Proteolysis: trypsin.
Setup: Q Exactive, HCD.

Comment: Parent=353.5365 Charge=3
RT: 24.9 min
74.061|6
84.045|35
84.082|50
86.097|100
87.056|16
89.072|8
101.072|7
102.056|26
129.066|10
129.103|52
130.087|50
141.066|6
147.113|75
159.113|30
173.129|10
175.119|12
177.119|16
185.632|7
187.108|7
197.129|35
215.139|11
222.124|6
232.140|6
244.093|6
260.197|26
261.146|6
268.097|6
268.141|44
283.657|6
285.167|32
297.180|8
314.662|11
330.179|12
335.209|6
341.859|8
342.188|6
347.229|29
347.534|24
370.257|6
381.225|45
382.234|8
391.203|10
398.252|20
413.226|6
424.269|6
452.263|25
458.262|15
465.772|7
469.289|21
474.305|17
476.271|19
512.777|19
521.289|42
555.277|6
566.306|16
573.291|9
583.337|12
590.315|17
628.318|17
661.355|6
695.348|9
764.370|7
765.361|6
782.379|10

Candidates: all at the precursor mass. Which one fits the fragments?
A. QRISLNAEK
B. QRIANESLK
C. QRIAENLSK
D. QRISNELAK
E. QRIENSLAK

B

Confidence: 0.99
Fragment matches: 86.097 (Imm-L/I), 147.113 (y1), 129.103 (y1-H2O), 84.082 (Imm-K-NH3), 130.087 (y1-NH3), 381.225 (b3-NH3), 268.141 (b2-NH3), 84.045 (Imm-E-H2O), 285.167 (b2), 347.229 (y3), 102.056 (Imm-E), 260.197 (y2), 452.263 (b4-NH3), 347.534 (precursor-H2O³⁺), 469.289 (b4), 398.252 (b3), 476.271 (y4), 590.315 (y5), 566.306 (b5-NH3), 87.056 (Imm-N), 458.262 (y4-H2O), 583.337 (b5), 782.379 (b7-NH3), 391.203 (b7-H2O²⁺), 573.291 (y5-NH3), 695.348 (b6-NH3), 101.072 (a1), 465.772 (y8²⁺), 244.093 (int NE), 661.355 (y6), 370.257 (a3), 283.657 (b5-NH3²⁺), 74.061 (y1²⁺)